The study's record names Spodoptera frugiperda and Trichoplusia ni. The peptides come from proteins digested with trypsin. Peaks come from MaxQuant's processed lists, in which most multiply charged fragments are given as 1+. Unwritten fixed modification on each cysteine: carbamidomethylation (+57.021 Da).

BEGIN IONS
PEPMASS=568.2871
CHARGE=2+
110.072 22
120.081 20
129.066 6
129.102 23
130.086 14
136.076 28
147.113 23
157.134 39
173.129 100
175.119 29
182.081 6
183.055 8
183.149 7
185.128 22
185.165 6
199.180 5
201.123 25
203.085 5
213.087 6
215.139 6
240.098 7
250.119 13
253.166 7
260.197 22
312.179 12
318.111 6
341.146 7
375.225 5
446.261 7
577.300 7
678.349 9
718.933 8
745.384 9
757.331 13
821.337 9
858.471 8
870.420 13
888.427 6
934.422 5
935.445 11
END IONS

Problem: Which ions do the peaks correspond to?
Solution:
y1 +K	147.11
y2 +I	260.20
y3 +D	375.23
y4 +A	446.26
y5 +M	577.30
y6 +T	678.35
y8 +EQ	935.45
b2 +SI	201.12
y1-H2O	129.10
y1-NH3	130.09
a2	173.13
internal MAD	318.11

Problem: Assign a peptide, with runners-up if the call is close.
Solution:
1. SIEQTMADIK (high, 99%)